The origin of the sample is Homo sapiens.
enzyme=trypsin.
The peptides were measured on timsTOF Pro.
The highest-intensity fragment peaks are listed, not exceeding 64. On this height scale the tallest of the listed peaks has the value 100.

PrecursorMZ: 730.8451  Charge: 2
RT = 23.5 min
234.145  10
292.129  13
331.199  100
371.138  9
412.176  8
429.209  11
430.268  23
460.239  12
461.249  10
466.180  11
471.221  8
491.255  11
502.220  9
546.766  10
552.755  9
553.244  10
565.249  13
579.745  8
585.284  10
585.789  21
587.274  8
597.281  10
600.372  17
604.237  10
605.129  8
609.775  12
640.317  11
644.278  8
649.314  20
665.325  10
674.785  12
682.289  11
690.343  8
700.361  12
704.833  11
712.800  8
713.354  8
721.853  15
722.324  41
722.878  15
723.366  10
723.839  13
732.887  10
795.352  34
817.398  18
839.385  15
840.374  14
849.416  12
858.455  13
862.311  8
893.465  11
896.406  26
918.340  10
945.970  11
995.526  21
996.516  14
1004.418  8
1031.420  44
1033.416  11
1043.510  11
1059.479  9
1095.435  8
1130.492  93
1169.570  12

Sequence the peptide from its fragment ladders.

Precursor (2+) at m/z 730.8451: neutral mass 1459.676 Da.

y ladder, read from the C-terminal end, beginning with water plus a proton (19.018):
y2 234.145: +215.127 = possibly K + S
y3 331.199: +97.054 = P
y4 430.268: +99.069 = V
y6 600.372: +170.104 = possibly A + V, or G + L/I
y8 858.455: +258.083 = a mass that would fit E + E
y9 995.526: +137.071 = H
y10 1169.570: +174.044 = C(+71.04)
Difference between MH+ and the last y ion: 291.11 = possibly Q + Y

Reading the b ions from the N-terminus, with a proton (1.007) as the start:
b2 292.129: +291.122 = possibly Q + Y
b3 466.180: +174.051 = C(+71.04)
b 918.340: +452.160 = unidentified residues
b 1031.420: +113.080 = L/I
b 1130.492: +99.072 = V
What remains between the final b ion and the whole peptide (MH+, less water)? 312.18 = unidentified residues

Given the precursor mass, the b ion at 918.340 and the y ion at 600.372 break bonds that are 57.02 apart: G

Combined: (291.122 Da)C(+71.04)H(258.083 Da)GLVP(215.127 Da). These steps give only the mass of each gap. L stands for leucine or isoleucine, which have the same mass.

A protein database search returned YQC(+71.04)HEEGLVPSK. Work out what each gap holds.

291.122: YQ, 291.122 by calculation
258.083: EE, 258.085 by calculation
215.127: SK, 215.127 by calculation
The peptide's calculated mass is 1459.677 Da.

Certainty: 99%
Fragment annotation: 234.145 y2 | 292.129 b2 | 331.199 y3 | 430.268 y4 | 466.180 b3 | 585.284 y10++ | 600.372 y6 | 640.317 y11-H2O++ | 649.314 y11++ | 722.324 p-NH3++ | 858.455 y8 | 918.340 b7 | 995.526 y9 | 1031.420 b8 | 1130.492 b9 | 1169.570 y10